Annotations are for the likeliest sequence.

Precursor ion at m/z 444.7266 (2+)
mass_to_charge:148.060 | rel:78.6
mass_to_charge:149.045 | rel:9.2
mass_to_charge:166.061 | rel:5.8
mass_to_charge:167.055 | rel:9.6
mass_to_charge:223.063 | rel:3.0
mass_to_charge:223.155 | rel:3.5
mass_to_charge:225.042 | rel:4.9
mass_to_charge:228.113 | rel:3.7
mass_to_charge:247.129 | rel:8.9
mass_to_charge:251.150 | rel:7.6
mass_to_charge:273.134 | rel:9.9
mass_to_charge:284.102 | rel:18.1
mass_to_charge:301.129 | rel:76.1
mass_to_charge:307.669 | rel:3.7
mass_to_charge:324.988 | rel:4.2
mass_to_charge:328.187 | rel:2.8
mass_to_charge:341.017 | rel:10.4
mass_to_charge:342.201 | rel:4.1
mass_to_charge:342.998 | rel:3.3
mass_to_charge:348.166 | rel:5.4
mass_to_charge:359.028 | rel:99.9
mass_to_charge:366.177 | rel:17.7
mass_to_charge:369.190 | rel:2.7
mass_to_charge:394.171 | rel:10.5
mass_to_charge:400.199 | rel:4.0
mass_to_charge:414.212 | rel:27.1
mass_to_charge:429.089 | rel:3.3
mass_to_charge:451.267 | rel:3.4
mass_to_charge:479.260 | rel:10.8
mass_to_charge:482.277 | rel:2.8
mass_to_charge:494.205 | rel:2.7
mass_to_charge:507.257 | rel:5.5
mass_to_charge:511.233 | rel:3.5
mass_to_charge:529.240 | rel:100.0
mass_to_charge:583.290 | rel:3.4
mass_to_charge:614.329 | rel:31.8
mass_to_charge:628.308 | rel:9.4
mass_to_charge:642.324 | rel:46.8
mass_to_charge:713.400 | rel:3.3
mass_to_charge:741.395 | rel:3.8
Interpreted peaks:
- y1 +E, 148.060
- y2 +V, 247.129
- b2 +YH, 301.129
- b3 +L, 414.212
- b4 +D, 529.240
- b5 +I, 642.324
- b6 +V, 741.395
- y3-18, 342.201
- b4-18, 511.233
- a2, 273.134
- a5, 614.329
- a6, 713.400
- internal-HL-28, 223.155
- internal-HL, 251.150
- internal-DIV, 328.187
- internal-HLD, 366.177
- internal-HLDI, 479.260
Top candidate: YHLDIVE
Estimated confidence: 0.99
Modified residues: none | Chemical formula: C41H61N9O13 | Explained intensity: 66% | Backbone bonds with an ion: 5 of 6 | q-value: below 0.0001 | Protein match: RNA-binding protein KhpA (khpA, A0A150WDU6) | Observed mass: 887.439 Da | Order taken from the database: Y1-H2

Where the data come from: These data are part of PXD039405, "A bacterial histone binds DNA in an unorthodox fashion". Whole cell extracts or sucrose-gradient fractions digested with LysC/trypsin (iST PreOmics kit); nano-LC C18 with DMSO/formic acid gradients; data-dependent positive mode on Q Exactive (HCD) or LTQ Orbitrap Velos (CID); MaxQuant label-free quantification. Sample details: organism: Bdellovibrio bacteriovorus; material: cells; extract: whole cell extract; method: Q Exactive, HCD, 120 min gradient. Proteins were proteolysed with trypsin. Dissociation method: HCD.